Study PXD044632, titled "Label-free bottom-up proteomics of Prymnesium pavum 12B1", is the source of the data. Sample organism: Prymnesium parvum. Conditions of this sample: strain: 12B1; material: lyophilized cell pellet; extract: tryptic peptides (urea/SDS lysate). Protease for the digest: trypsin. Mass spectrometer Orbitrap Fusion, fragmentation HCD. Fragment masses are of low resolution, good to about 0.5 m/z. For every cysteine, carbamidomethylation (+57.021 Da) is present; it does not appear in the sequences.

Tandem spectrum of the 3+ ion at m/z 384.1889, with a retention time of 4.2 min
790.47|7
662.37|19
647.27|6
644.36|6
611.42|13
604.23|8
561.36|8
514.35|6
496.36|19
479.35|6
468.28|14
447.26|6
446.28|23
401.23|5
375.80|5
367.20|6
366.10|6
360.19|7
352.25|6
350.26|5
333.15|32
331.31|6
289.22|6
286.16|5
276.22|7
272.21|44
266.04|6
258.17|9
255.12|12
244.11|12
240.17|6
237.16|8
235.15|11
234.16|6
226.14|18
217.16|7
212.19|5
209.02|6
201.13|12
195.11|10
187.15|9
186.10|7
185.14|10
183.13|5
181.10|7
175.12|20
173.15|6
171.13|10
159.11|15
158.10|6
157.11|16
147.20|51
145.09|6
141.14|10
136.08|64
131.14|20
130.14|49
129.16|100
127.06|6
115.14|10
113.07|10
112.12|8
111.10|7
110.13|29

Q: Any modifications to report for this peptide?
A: None.

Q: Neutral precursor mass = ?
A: 1149.545 Da, the result of (m/z minus 1.00728) times 3.

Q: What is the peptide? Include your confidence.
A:
* TGSDKTDIGEK (0.99)

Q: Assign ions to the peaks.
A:
- y1-H2O, 129.16
- y1, 147.20
- y5-H2O^2, 272.21
- y3, 333.15
- y4, 446.28
- y6, 662.37
- b2, 159.11
- b2-H2O, 141.14
- y2-H2O, 258.17
- y5, 561.36
- y2, 276.22
- y7, 790.47
- y4+i, 447.26
- y6-H2O, 644.36

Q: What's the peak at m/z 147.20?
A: At m/z 147.20: y1, corresponding to the last residue (K), charge 1+.